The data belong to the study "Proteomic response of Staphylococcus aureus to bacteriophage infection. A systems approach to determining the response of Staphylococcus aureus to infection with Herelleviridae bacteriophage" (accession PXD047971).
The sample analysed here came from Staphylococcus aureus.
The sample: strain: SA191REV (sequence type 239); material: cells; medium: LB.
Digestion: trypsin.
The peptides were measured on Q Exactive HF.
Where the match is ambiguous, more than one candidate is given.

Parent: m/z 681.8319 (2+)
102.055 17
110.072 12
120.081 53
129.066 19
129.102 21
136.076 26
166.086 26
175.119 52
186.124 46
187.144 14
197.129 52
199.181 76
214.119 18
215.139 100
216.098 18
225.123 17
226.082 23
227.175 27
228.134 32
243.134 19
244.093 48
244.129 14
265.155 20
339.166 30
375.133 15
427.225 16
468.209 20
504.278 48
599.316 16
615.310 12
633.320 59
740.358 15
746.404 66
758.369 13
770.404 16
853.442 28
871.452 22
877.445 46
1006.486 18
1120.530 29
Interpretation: EINEMIESLER
Conf.: high
Mods: none
Mass error: -0.3 ppm
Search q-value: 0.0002
Neutral mass: 1361.649 Da
Assignments: a2 = 215.139, y6 = 746.404, y5 = 633.320, y1 = 175.119, NE internal = 244.093, y4 = 504.278, y7 = 877.445, IN internal = 228.134, b3-H2O = 339.166, y9 = 1120.530, NE-H2O internal = 226.082, b4-H2O = 468.209, b2 = 243.134, y8 = 1006.486, NE-CO internal = 216.098, a1 = 102.055, b2-H2O = 225.123, NEM internal = 375.133, y5-H2O = 615.310